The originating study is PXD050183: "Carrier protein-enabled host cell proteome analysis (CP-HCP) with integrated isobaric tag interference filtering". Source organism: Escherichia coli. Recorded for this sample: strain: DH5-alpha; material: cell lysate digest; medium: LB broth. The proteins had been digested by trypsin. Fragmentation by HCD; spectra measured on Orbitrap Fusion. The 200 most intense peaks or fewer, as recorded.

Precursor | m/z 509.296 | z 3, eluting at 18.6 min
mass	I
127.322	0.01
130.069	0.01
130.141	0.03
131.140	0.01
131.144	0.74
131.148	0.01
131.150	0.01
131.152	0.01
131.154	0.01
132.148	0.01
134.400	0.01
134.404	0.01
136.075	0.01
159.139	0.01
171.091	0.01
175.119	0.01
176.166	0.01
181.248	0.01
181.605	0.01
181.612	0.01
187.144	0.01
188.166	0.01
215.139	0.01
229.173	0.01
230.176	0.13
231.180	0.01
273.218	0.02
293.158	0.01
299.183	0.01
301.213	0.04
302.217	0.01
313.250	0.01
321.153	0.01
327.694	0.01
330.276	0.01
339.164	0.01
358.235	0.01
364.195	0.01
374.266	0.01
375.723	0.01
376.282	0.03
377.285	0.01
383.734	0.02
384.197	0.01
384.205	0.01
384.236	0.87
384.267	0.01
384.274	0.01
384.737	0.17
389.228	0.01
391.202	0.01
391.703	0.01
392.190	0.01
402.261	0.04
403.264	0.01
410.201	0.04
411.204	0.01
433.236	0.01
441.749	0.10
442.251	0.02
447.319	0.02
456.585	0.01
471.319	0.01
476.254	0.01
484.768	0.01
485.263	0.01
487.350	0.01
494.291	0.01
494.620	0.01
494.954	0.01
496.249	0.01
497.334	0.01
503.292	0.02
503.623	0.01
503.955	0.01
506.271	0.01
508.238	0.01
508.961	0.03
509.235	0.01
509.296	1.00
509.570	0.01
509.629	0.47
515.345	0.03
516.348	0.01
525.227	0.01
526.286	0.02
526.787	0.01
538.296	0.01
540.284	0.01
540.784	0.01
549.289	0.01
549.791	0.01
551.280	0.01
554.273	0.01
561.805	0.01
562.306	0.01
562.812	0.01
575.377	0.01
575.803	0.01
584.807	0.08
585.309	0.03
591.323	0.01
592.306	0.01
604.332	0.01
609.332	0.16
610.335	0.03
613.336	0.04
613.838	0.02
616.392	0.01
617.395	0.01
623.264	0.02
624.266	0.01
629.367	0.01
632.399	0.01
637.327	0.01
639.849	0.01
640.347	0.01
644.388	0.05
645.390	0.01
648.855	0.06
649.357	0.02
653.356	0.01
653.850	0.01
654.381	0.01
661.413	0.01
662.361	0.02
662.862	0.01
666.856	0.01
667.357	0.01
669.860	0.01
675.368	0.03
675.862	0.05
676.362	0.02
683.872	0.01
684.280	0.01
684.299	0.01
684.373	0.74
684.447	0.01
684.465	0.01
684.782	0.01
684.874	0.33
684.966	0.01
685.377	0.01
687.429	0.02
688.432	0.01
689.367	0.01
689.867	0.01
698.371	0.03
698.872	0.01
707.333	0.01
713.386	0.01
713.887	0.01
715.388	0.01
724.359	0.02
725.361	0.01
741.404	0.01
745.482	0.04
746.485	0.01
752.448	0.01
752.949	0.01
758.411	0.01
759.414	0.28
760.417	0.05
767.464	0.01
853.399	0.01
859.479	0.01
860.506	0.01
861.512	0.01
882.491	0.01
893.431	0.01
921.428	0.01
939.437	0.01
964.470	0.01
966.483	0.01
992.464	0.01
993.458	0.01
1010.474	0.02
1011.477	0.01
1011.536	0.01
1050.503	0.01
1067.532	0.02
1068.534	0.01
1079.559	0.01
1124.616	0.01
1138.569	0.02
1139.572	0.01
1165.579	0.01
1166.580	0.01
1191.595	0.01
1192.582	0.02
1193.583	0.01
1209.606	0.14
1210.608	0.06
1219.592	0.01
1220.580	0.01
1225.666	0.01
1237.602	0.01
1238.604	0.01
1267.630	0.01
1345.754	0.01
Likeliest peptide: not identified
Neutral mass: 1524.866 Da